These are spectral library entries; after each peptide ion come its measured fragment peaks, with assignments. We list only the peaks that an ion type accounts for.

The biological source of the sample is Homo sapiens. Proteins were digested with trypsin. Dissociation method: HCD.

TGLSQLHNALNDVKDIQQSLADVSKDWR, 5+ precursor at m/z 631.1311
101.071;10 [immonium Q]
110.072;7 [immonium H]
131.082;26 [a2]
159.076;42 [b2]
201.124;7 [internal LS]
216.098;10 [internal SQ]
272.160;11 [b3]
361.198;100 [y2]
395.714;9 [y6^2]
453.228;6 [y7^2]
476.225;8 [y3]
488.746;8 [y8^2]
545.288;5 [y9^2]
588.805;7 [y10^2]
596.980;5 [y15^3]
597.312;8 [y15^3 M+1]
604.320;7 [y4]
652.833;5 [y11^2]
668.342;7 [y17^3]
691.351;29 [y5]
706.356;9 [y18^3]
708.351;7 [y12-NH3^2]
716.863;12 [y12^2]
773.401;5 [y13^2]
790.420;14 [y6]
805.748;6 [y21^3]
830.918;13 [y14^2]
851.435;10 [b8]
894.965;11 [y15^2]
905.448;21 [y7]
922.474;6 [b9]
976.484;25 [y8]
1089.561;7 [y9]
1176.600;6 [y10]
Estimated probability: 0.99